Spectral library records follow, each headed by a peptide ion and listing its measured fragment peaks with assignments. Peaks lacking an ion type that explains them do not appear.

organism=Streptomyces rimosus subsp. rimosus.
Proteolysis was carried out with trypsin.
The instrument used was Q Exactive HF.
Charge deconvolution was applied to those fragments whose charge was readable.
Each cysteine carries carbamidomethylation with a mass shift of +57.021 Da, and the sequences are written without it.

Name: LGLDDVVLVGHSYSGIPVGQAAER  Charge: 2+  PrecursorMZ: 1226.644
175.120	6	y1
399.225	4	b4
446.238	4	y4
496.243	6	b5-H2O
514.251	5	b5
585.328	5	a6
595.312	6	b6-H2O
613.320	9	b6
631.319	8	y6
694.377	4	b7-H2O
712.390	18	b7
825.473	9	b8
827.438	47	y8
924.546	4	b9
997.547	9	y10
1027.536	4	y20^2
1084.577	11	y11
1118.625	6	b11
1205.651	6	b12
1218.145	7	precursor-NH3^2
1247.641	15	y12
1334.672	30	y13
1471.730	26	y14
1528.752	100	y15
1597.862	4	a16
1625.862	17	b16
1627.823	40	y16
1740.906	44	y17
1839.977	13	y18
1939.045	8	y19
2452.289	96	precursor
Confidence in the match: very high

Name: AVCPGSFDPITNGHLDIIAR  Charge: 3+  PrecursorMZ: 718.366
155.082	6	int. PG
171.113	11	b2
175.119	13	y1
242.114	6	int. PGS
246.156	4	y2
315.115	4	int. CPG
331.145	11	b3
472.327	12	y4
504.211	29	int. PGSFD
587.354	10	y5
837.498	10	y7
894.519	15	y8
1008.561	16	y9
1109.609	39	y10
1302.728	14	y12-NH3
1319.747	100	y12
1668.880	4	y15
1725.894	8	y16
1805.937	5	y17-NH3
1822.952	23	y17
Confidence in the match: very high

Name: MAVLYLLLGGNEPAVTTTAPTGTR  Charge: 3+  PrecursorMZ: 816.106
169.098	16	int. PA
175.120	10	y1
203.086	15	b2
268.166	11	int. PAV
277.156	10	int. LY
302.154	24	b3
358.136	6	int. GGNE
369.214	7	int. PAVT
390.240	9	int. LYL
415.238	10	b4
514.264	7	y5-NH3
531.290	64	y5
578.304	14	b5
602.326	34	y6
691.388	21	b6
703.376	44	y7
804.425	54	y8
905.470	100	y9
917.557	7	b8
1004.539	27	y10
1075.577	13	y11
1154.617	7	y12-H2O
1172.630	68	y12
1274.682	9	b12
1529.759	7	y16
Confidence in the match: very high

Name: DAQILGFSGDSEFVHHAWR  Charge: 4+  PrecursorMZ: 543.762
159.076	39	a2
159.091	100	imm. W
175.120	100	y1
187.071	31	b2
315.131	33	b3
569.297	46	y4
670.814	28	y11^2
706.351	61	y5
805.424	19	y6
952.507	45	y7
1168.574	30	y9
1409.647	20	y12-H2O
1427.646	34	y12
Confidence in the match: very high